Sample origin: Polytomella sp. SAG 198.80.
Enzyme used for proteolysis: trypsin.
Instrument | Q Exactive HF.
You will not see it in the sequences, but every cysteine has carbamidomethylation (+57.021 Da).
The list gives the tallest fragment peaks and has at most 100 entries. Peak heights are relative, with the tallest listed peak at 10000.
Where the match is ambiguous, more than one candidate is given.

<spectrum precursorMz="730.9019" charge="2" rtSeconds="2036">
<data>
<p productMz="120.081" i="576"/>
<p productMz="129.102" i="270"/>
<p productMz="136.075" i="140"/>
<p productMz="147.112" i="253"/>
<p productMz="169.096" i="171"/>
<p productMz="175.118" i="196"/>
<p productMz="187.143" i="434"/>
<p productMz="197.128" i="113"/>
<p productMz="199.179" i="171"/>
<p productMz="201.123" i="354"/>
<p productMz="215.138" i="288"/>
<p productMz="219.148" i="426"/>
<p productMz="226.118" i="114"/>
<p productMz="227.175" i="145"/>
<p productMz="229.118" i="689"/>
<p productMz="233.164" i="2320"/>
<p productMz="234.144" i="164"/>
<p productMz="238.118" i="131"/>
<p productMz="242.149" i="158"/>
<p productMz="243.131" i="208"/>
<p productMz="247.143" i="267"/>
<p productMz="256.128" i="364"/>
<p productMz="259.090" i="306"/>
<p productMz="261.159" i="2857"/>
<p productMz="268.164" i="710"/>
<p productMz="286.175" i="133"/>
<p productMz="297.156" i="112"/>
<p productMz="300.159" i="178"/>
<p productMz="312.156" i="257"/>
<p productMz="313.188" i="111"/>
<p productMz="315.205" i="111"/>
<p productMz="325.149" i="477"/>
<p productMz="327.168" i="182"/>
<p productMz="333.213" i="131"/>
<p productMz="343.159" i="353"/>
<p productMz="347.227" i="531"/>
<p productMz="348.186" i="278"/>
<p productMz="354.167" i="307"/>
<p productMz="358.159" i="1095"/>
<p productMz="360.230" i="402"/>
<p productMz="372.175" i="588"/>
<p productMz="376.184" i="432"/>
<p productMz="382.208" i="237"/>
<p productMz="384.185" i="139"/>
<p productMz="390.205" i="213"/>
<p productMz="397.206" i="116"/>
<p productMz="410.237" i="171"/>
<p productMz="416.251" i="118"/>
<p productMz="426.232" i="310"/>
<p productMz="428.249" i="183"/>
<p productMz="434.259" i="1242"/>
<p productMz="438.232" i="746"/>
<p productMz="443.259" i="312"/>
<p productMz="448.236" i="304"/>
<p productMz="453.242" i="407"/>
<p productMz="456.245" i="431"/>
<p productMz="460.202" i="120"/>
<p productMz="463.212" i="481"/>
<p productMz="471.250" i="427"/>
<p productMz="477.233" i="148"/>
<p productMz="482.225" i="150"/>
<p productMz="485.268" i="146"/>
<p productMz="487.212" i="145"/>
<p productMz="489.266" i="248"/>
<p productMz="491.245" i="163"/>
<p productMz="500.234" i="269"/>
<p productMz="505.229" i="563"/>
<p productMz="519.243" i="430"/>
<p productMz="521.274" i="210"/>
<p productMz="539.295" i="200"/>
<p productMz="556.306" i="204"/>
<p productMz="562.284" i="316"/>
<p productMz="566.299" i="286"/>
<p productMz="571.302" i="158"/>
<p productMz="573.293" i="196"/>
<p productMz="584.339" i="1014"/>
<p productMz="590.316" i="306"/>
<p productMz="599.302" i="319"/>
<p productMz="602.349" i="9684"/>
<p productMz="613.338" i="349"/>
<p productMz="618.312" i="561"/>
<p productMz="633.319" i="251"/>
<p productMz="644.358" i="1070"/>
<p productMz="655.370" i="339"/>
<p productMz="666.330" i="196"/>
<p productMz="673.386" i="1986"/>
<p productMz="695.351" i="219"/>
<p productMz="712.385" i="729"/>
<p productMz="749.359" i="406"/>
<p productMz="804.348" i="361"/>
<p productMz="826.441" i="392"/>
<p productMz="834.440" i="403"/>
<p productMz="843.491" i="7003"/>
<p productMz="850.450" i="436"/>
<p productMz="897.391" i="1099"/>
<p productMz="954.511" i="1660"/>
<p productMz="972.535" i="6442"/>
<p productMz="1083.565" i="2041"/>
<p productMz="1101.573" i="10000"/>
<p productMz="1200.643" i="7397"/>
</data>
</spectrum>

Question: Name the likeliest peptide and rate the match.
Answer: IFVEELGAPASSIK
Estimated probability: 0.99
Other candidates: -

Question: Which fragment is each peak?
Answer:
- y1, 147.11
- y3, 347.23
- y4, 434.26
- y6, 602.35
- y7, 673.39
- y9, 843.49
- y10, 972.54
- y11, 1101.57
- y12, 1200.64
- b2, 261.16
- b3, 360.23
- b4, 489.27
- b5, 618.31
- y1-18, 129.10
- y4-18, 416.25
- y6-18, 584.34
- y7-18, 655.37
- y11-18, 1083.57
- a2, 233.16
- a5, 590.32
- internal-AP, 169.10
- internal-SI, 201.12
- internal-EL-28, 215.14
- internal-FV-28, 219.15
- internal-GAP, 226.12
- internal-VE, 229.12
- internal-PAS-18, 238.12
- internal-LGA, 242.15
- internal-EL, 243.13
- internal-FV, 247.14
- internal-PAS, 256.13
- internal-EE, 259.09
- internal-GAPA, 297.16
- internal-PASS, 343.16
- internal-EEL-18, 354.17
- internal-VEE, 358.16
- internal-EEL, 372.18
- internal-FVE, 376.18
- internal-PASSI, 456.25
- internal-FVEE, 505.23
- F immonium, 120.08

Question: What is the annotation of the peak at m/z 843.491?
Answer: The peak at m/z 843.491 comes from y9, that is, the last 9 residues (LGAPASSIK), charge 1+.

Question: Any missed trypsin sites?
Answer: None.

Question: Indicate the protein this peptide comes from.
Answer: Phosphoglucomutase (A6XGS3, Polytomella parva), residues 120 to 133.

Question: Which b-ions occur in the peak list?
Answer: b2, b3, b4 and b5.